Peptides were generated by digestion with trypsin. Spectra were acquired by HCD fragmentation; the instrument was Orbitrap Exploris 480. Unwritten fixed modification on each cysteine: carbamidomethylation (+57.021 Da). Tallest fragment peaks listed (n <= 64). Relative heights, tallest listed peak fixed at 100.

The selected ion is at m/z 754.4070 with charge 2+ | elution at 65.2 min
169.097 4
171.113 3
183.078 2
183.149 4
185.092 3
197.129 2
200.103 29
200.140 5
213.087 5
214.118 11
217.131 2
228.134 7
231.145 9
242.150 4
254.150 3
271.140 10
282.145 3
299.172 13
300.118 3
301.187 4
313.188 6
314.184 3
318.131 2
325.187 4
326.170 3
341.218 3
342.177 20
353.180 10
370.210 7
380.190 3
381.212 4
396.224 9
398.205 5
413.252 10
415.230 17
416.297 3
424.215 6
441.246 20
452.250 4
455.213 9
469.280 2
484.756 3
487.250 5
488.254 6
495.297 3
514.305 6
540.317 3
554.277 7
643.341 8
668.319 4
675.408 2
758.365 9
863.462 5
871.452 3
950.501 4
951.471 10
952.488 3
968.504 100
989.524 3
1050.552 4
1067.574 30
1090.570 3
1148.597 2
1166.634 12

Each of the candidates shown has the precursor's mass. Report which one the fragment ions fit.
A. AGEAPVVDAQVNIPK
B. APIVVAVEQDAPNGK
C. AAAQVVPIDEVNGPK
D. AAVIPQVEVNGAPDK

It's C: AAAQVVPIDEVNGPK. b and y ion matches: 0 for A, 2 for B, 13 for C and 2 for D.

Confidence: 99%
Matched peaks: y9 968.504, y10 1067.574, internal AQ 200.103, b5 441.246, b4 342.177, y4 415.230, internal AQV 299.172, y11 1166.634, b3 214.118, y9-NH3 951.471, internal AAQ 271.140, a5 413.252, y7 758.365, internal PIDE 455.213, y6 643.341, internal QV 228.134, internal AAQV 370.210, b5-NH3 424.215, internal QV-CO 200.140, y4-NH3 398.205, y3 301.187, y9-H2O 950.501, y10-NH3 1050.552, b6 540.317, y8 871.452, internal PID 326.170, a4 314.184, y9 2+ 484.756, internal VP 197.129